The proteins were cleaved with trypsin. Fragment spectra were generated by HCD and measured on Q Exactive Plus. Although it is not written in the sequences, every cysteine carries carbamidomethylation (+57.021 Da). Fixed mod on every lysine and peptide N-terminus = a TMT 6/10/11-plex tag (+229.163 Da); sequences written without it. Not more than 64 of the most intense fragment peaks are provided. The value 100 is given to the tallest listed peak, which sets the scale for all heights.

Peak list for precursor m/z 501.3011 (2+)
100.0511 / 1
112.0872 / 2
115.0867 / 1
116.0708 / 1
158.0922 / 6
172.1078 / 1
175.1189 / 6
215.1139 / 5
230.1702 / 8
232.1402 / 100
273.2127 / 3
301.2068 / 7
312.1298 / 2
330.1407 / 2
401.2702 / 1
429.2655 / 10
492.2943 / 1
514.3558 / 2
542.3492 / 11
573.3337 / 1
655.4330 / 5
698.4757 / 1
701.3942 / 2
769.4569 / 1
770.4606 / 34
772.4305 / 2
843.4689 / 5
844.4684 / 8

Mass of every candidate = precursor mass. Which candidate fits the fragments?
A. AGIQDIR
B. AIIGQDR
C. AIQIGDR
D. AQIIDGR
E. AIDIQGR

AQIIDGR, listed as D. The b and y ions that match come to 3 for A, 3 for B, 5 for C, 9 for D and 5 for E.

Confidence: very strong, 99%
Peak assignments: y1 = 175.1189, y2 = 232.1402, y5 = 573.3337, y6 = 701.3942, b1 = 301.2068, b2 = 429.2655, b3 = 542.3492, b4 = 655.4330, b5 = 770.4606, y1-NH3 = 158.0922, y2-NH3 = 215.1139, y3-NH3 = 330.1407, a1 = 273.2127, a2 = 401.2702, a3 = 514.3558, prec-H2O²⁺ = 492.2943, imm R-NH3 = 112.0872, intact tag = 230.1702